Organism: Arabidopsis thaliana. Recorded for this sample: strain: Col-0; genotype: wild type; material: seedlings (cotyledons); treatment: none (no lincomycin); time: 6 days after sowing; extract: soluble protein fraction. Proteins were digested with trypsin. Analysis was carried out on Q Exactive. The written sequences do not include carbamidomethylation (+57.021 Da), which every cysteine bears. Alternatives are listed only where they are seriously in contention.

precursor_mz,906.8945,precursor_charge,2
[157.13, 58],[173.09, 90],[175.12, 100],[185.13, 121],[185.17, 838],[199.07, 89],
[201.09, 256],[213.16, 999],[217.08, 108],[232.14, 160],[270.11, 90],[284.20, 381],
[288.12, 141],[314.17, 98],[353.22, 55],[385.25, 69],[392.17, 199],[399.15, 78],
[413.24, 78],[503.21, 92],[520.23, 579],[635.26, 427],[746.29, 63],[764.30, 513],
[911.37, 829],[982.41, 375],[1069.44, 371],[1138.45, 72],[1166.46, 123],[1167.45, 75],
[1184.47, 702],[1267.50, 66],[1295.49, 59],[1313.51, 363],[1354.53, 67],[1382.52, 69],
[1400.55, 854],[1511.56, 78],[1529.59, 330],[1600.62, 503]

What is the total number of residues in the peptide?
Length: 16 residues.

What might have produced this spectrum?
* VLAESES[Formyl]SAFEDQCGR | 90%

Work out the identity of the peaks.
157.13 is internal-LA-28, 173.09 is internal-AE-28, 175.12 is y(1), 185.13 is internal-LA, 185.17 is a(2), 199.07 is internal-ES-18, 201.09 is internal-AE, 213.16 is b(2), 217.08 is internal-ES, 232.14 is y(2), 270.11 is internal-AES-18, 284.20 is b(3), 288.12 is internal-AES, 314.17 is internal-LAE, 385.25 is a(4), 392.17 is y(3), 413.24 is b(4), 503.21 is y(4)-17, 520.23 is y(4), 635.26 is y(5), 746.29 is y(6)-18, 764.30 is y(6), 911.37 is y(7), 982.41 is y(8), 1069.44 is y(9), 1166.46 is y(10)-18, 1167.45 is y(10)-17, 1184.47 is y(10), 1295.49 is y(11)-18, 1313.51 is y(11), 1382.52 is y(12)-18, 1400.55 is y(12), 1529.59 is y(13), 1600.62 is y(14)

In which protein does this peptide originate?
Beta carbonic anhydrase 2, chloroplastic (BCA2, P42737), residues 259 to 274; the same sequence is also encoded elsewhere (other genes: 5).

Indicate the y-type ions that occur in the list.
y1, y2, y3, y4, y5, y6, y7, y8, y9, y10, y11, y12, y13 and y14.

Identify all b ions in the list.
b2, b3 and b4.

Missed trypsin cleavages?
It has none.